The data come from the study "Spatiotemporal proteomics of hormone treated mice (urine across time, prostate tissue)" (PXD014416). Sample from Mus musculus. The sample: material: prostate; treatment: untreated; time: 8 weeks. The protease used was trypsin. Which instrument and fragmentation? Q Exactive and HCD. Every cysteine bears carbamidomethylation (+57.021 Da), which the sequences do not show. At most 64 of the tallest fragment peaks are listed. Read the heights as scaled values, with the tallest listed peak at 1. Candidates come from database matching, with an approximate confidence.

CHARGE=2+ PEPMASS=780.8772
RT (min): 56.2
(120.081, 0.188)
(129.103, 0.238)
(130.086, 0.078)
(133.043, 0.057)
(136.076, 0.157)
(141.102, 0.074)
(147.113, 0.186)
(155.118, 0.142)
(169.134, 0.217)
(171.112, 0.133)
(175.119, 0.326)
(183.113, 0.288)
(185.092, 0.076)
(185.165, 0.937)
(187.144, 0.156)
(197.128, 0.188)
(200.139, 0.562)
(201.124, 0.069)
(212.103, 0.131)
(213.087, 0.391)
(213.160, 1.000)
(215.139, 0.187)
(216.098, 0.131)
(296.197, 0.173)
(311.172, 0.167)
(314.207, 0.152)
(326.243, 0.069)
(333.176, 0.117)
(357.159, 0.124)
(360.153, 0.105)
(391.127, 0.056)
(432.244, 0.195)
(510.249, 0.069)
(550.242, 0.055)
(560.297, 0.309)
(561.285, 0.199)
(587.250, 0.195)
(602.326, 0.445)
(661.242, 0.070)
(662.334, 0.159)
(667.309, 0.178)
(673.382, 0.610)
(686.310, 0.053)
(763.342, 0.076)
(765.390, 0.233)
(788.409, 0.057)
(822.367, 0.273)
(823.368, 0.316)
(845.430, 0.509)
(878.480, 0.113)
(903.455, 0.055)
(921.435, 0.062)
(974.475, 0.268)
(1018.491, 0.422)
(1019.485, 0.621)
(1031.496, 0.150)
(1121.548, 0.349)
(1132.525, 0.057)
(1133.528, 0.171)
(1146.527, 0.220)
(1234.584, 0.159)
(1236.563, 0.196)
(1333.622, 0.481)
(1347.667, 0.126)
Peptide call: NIPDFEGDLPCKR
Assignment confidence: 0.99
Mods: only the fixed ones; Formula: C67H105N19O22S; Monoisotopic mass: 1559.7402 Da; Precursor error: -0.2 ppm; Intensity explained: 30%; Bond coverage: 9 of 12; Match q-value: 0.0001; Protein: Mucin-19 (Muc19, Q6PZE0); Protein positions: 779-791; Precursor neutral mass: 1559.740 Da; Order taken from the database: N1-I2, P10-K12
Fragment ions:
y5 673.382
a2 200.139
y7 845.430
y11 1333.622
y9 1121.548
y1 175.119
y4 560.297
y8 974.475
y10 1236.563
imm. F 120.081
y11++ 667.309
int PDF 360.153
int PDFEGD 661.242
y6 788.409
imm. C(cam) 133.043
Likely interfering peptide: IVLTNPVCTEVGEK (2+), giving y1 147.113, b2 213.160, b3 326.243, y3 333.176, y4 432.244, y5 561.285, y6 662.334, y7 822.367, y8 921.435, y9 1018.491, y10 1132.525